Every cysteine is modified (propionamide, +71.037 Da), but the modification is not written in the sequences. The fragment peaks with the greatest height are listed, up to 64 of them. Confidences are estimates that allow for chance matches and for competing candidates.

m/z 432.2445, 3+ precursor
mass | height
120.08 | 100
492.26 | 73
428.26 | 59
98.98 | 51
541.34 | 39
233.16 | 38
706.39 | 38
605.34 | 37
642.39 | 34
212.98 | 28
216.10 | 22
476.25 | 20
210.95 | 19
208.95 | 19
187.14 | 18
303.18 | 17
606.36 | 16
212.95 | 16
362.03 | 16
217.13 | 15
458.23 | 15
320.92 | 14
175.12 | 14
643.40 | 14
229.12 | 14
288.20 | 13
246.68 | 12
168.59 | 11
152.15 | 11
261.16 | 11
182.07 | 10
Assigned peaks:
| m/z | ion |
|---|---|
| 120.08 | Imm-F |
| 492.26 | y4 |
| 428.26 | y4-CH4SO |
| 541.34 | y5-CH4SO |
| 233.16 | a2 |
| 706.39 | y6 |
| 605.34 | y5 |
| 642.39 | y6-CH4SO |
| 216.10 | internal NT |
| 476.25 | b4 |
| 303.18 | y5++ |
| 458.23 | b4-H2O |
| 175.12 | y1 |
| 288.20 | y2 |
| 261.16 | b2 |
Top candidate: FLNTLTLGM(+15.99)IR
How sure: near certain, 99%
Modified residues: oxidation on M9
Elemental formula: C58H99N15O16S
Monoisotopic mass: 1293.7115 Da
Precursor mass error: +0.1 ppm
Bond coverage: 7 of 10
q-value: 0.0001
Source protein: 3-hydroxyisobutyryl-CoA hydrolase, mitochondrial (HIBCH, Q2HJ73)
Location: 56-66
Taxon: Bos taurus
Measured neutral mass: 1293.712 Da
Residues the ladder does not order: F1-L2, N3-T4, G8-M9

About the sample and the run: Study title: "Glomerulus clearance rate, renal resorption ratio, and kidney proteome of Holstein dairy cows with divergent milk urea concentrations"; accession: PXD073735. The sample comes from Bos taurus. Recorded for this sample: strain: German Holstein; material: kidney cortex and medulla; medium: total mixed ration, 15% crude protein. Proteins were subjected to digestion with trypsin. The spectra were recorded on Q Exactive HF.